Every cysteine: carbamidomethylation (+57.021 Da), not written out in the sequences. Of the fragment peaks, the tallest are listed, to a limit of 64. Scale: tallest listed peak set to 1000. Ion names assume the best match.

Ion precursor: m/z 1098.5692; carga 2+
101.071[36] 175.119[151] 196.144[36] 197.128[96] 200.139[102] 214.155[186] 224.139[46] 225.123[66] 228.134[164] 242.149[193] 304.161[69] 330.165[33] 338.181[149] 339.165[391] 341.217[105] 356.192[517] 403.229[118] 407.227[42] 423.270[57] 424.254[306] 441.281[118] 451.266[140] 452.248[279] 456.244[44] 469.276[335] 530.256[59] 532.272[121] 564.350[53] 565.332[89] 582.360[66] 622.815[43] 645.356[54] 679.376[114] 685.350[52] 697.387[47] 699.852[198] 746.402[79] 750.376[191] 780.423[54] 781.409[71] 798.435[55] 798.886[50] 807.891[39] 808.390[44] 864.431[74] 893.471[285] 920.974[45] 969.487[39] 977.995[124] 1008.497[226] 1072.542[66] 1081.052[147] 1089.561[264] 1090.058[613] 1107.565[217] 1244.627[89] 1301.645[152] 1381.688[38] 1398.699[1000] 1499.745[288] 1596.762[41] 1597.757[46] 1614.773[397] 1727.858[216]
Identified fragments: {"175.119": "y1 +R", "304.161": "y2 +E", "403.229": "y3 +V", "532.272": "y4 +E", "645.356": "y5 +I", "746.402": "y6 +T", "893.471": "y7 +F", "1008.497": "y8 +D", "1107.565": "y9 +V", "1244.627": "y10 +H", "622.815": "y10++", "1301.645": "y11 +G", "1398.699": "y12 +P", "699.852": "y12++", "1499.745": "y13 +T", "750.376": "y13++", "1614.773": "y14 +D", "807.891": "y14++", "1727.858": "y15 +I", "864.431": "y15++", "920.974": "y16++ +I", "977.995": "y17++ +N", "242.149": "b2 +QI", "356.192": "b3 +N", "469.276": "b4 +I", "582.360": "b5 +I", "697.387": "b6 +D", "798.435": "b7 +T", "1089.561": "b10 +PGH", "1596.762": "y14-H2O", "1597.757": "y14-NH3", "798.886": "y14-H2O++", "969.487": "y17-NH3++", "224.139": "b2-H2O", "225.123": "b2-NH3", "338.181": "b3-H2O", "339.165": "b3-NH3", "451.266": "b4-H2O", "452.248": "b4-NH3", "564.350": "b5-H2O", "565.332": "b5-NH3", "679.376": "b6-H2O", "780.423": "b7-H2O", "781.409": "b7-NH3", "1072.542": "b10-NH3", "101.071": "a1", "214.155": "a2", "441.281": "a4", "1090.058": "precursor-NH3++", "200.139": "IN-CO internal", "228.134": "IN internal", "330.165": "IDT internal", "341.217": "INI internal", "456.244": "NIID internal", "808.390": "y14++ iso1"}
Best candidate: QINIIDTPGHVDFTIEVER (probable, 85%); or QINLIDTPGHVDFTIEVER (outside chance, 15%)
The I/L forms fit the peaks equally well.
Chemical formula: C97H154N26O32
Intensity explained: 91%
Bond coverage: 17 of 18
Measured neutral mass: 2195.124 Da

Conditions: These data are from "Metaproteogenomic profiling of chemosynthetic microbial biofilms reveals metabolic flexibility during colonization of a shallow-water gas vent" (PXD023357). Sample conditions: organism: microbial mat metagenome (Epsilon- and Gammaproteobacteria); material: filamentous microbial biofilm; setting: shallow-water marine gas vent, about 3 m depth; extract: total protein, Laemmli buffer and urea, in-gel trypsin digest; method: label-free nanoLC-MS/MS, C18, Q Exactive HF, data-dependent acquisition. Protein cleavage by trypsin.